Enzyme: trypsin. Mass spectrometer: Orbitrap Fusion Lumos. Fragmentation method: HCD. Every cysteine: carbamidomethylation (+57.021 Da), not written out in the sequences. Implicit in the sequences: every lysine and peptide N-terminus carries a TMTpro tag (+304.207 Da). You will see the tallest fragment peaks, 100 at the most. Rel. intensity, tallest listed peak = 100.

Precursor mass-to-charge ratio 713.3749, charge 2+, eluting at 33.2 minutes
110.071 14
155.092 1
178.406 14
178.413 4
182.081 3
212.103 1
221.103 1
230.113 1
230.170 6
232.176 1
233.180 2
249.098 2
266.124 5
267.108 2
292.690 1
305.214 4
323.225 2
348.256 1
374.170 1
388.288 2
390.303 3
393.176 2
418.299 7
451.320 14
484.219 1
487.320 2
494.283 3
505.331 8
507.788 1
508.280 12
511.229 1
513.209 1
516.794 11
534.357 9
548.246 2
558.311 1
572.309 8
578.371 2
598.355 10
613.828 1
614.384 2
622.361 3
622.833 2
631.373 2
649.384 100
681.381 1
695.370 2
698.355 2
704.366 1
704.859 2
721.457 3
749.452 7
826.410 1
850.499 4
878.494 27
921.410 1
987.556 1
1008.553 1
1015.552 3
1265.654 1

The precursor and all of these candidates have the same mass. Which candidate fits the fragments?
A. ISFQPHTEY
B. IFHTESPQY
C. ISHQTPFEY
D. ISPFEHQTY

The answer is ISPFEHQTY, option D. Matched b and y ions by option: 7 for A, 3 for B, 6 for C and 11 for D.

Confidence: 0.90
Fragment annotation:
y1	182.081
y4	548.246
y7	921.410
b1	418.299
b2	505.331
b4	749.452
b5	878.494
b6	1015.552
b6^2	508.280
b7^2	572.309
b8^2	622.833
y3-H2O	393.176
b2-H2O	487.320
b8-H2O^2	613.828
a1	390.303
a4	721.457
a5	850.499
a6	987.556
p-H2O^2	704.366
p-NH3^2	704.859
PFE internal	374.170
PFEH internal	511.229
immonium H	110.071
intact tag	305.214